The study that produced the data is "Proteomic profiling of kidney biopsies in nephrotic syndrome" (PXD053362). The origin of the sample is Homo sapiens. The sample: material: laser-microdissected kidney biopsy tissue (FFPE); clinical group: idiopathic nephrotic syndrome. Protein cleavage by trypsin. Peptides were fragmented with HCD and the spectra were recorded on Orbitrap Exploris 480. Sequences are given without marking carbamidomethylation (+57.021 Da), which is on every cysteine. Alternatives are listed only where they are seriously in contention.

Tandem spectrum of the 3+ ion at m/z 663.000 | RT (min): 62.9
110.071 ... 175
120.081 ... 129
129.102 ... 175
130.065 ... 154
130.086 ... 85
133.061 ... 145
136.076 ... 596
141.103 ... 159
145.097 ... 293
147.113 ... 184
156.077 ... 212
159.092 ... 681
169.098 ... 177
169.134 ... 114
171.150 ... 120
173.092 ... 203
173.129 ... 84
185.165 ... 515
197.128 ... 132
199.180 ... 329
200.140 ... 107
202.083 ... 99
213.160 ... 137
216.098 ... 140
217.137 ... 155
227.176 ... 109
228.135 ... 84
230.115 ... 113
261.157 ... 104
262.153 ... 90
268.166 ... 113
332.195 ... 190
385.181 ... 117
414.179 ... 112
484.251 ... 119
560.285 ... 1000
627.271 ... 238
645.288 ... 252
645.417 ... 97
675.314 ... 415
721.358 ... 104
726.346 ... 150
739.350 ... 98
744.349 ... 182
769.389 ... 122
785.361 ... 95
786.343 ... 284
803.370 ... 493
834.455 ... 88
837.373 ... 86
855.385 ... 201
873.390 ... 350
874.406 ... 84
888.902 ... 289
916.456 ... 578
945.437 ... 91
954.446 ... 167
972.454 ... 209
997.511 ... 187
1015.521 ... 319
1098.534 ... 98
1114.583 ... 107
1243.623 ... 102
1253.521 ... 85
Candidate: TAGAGTGEVEVVIQDPMGQK, probability 0.99
Chemical formula: C83H139N23O31S
Calculated mass: 1985.9728 Da
Matched intensity: 57%
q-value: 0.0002
Protein: Filamin-A (FLNA, P21333)
Organism: Homo sapiens
Specificity: one end was not made by the enzyme
Order taken from the database: T1-A2, A4-E8, P16-M17, G18-Q19
Ion assignments:
110.071 ... 175 = unassigned
120.081 ... 129 = unassigned
129.102 ... 175 = y1-18
130.065 ... 154 = unassigned
130.086 ... 85 = y1-17
133.061 ... 145 = unassigned
136.076 ... 596 = unassigned
141.103 ... 159 = unassigned
145.097 ... 293 = a2
147.113 ... 184 = y1
156.077 ... 212 = unassigned
159.092 ... 681 = unassigned
169.098 ... 177 = unassigned
169.134 ... 114 = unassigned
171.150 ... 120 = unassigned
173.092 ... 203 = b2
173.129 ... 84 = unassigned
185.165 ... 515 = internal VI-28
197.128 ... 132 = unassigned
199.180 ... 329 = unassigned
200.140 ... 107 = unassigned
202.083 ... 99 = unassigned
213.160 ... 137 = internal VI
216.098 ... 140 = internal GTG
217.137 ... 155 = unassigned
227.176 ... 109 = unassigned
228.135 ... 84 = unassigned
230.115 ... 113 = b3
261.157 ... 104 = unassigned
262.153 ... 90 = unassigned
268.166 ... 113 = unassigned
332.195 ... 190 = y3
385.181 ... 117 = unassigned
414.179 ... 112 = internal PMGQ
484.251 ... 119 = unassigned
560.285 ... 1000 = y5
627.271 ... 238 = b8-18
645.288 ... 252 = b8
645.417 ... 97 = unassigned
675.314 ... 415 = y6
721.358 ... 104 = unassigned
726.346 ... 150 = b9-18
739.350 ... 98 = unassigned
744.349 ... 182 = b9
769.389 ... 122 = unassigned
785.361 ... 95 = y7-18
786.343 ... 284 = y7-17
803.370 ... 493 = y7
834.455 ... 88 = unassigned
837.373 ... 86 = unassigned
855.385 ... 201 = b10-18
873.390 ... 350 = b10
874.406 ... 84 = unassigned
888.902 ... 289 = unassigned
916.456 ... 578 = y8
945.437 ... 91 = unassigned
954.446 ... 167 = b11-18
972.454 ... 209 = b11
997.511 ... 187 = y9-18
1015.521 ... 319 = y9
1098.534 ... 98 = unassigned
1114.583 ... 107 = y10
1243.623 ... 102 = y11
1253.521 ... 85 = unassigned